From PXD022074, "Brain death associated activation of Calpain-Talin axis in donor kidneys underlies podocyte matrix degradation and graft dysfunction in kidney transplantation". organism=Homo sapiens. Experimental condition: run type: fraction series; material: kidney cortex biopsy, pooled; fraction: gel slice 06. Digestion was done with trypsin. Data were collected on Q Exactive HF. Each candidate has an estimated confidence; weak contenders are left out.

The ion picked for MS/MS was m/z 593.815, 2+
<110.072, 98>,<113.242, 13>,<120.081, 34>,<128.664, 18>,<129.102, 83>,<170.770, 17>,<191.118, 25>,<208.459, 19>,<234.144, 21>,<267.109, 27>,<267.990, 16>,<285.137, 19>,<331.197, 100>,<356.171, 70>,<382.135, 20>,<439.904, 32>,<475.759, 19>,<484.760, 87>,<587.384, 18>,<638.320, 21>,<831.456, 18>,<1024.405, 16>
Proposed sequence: AFHEDKKPSK
Assignment confidence: near certain
PTMs: none
Chemical formula: C53H83N15O16
Bonds covered: 5 of 9
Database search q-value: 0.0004
Protein: PALM2-AKAP2 fusion protein (PALM2AKAP2, Q9Y2D5)
Residues: 414-423
Species: Homo sapiens
Neutral mass: 1185.615 Da
Fragment assignments:
imm(H)	110.072
imm(F)	120.081
y1-H2O	129.102
a2	191.118
y2	234.144
internal HE	267.109
y3	331.197
b3	356.171
internal HED	382.135
y8-H2O++	475.759
y8++	484.760
y5	587.384
y7	831.456